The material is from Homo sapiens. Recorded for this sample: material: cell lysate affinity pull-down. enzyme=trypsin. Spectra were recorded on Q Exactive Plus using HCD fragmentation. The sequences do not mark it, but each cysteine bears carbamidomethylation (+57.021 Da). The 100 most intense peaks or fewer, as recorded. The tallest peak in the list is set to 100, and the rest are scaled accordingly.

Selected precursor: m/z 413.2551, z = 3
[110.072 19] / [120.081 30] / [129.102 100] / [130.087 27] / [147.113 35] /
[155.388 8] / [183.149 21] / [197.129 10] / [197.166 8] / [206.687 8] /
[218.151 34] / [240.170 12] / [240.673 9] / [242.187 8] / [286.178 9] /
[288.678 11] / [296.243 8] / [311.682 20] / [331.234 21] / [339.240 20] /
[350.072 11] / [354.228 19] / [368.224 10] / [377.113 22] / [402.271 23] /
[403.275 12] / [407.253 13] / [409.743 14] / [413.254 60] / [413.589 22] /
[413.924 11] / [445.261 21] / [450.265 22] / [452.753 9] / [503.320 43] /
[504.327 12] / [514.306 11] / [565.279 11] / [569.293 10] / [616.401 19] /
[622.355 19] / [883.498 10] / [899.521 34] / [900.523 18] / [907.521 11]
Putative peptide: PLKPADLTALAK
Chance of being right: 0.99
Molecular formula: C57H100N14O16
Calculated mass: 1236.7442 Da
Intensity explained: 77%
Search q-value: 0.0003
Protein: Mitogen-activated protein kinase kinase kinase kinase 4 (MAP4K4, O95819)
Protein positions: 736-747
Taxon: Homo sapiens
Stretches of unproven order: P1-L2, P4-D6
Ion assignments: y1 +K = 147.113, y2 +A = 218.151, y3 +L = 331.234, y4 +A = 402.271, y5 +T = 503.320, y6 +L = 616.401, y9 +PAD = 899.521, y9++ = 450.265, y10++ +K = 514.306, b3 +PLK = 339.240, b6 +PAD = 622.355, b6++ = 311.682, b7++ +L = 368.224, b9 +TA = 907.521, y1-H2O = 129.102, y1-NH3 = 130.087, b8-H2O++ = 409.743, b9-H2O++ = 445.261, a2 = 183.149, precursor-H2O+++ = 407.253, precursor+++ = 413.254, int. LK = 242.187, int. LTA = 286.178, int. PADLTA = 569.293, y4 isotope = 403.275, precursor+++ isotope = 413.589, precursor+++ 2nd isotope = 413.924, y5 isotope = 504.327, y9 isotope = 900.523